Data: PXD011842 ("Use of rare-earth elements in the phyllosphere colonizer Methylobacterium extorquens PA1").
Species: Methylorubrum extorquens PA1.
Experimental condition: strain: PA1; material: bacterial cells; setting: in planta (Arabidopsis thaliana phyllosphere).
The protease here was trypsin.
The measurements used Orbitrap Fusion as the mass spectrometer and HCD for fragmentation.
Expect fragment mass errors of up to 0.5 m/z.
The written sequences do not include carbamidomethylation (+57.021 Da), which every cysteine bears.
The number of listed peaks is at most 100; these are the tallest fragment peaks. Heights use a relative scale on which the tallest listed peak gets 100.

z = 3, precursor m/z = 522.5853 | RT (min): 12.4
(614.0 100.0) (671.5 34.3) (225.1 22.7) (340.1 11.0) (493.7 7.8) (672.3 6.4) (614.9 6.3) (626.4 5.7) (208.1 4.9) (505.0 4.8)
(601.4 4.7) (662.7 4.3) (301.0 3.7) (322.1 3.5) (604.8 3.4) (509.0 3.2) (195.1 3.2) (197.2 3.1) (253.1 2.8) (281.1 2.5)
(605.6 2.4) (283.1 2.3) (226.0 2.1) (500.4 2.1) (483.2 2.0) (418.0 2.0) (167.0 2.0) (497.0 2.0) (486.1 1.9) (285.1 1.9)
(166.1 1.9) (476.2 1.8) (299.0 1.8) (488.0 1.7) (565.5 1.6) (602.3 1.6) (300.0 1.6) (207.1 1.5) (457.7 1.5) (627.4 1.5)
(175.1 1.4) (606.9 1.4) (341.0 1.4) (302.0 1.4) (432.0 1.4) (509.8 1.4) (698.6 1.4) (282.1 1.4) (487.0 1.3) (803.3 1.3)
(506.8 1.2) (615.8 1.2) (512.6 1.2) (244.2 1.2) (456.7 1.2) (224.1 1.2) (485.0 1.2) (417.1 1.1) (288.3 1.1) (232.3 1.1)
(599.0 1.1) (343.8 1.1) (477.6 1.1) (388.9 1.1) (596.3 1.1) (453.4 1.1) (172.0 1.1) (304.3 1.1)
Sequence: SHDPLGRSDGGPASGR 0.50 or SHDPIGRSDGGPASGR 0.50
I/L variants: identical fragment masses.
Observed mass: 1564.734 Da
What each peak is for the first candidate: a2 = 197.2, b2 = 225.1, b3-H2O = 322.1, b3 = 340.1, b9++ = 483.2, y11++ = 509.0, y7 = 601.4, y7 13C = 602.3, y13++ = 614.0, y14++ = 671.5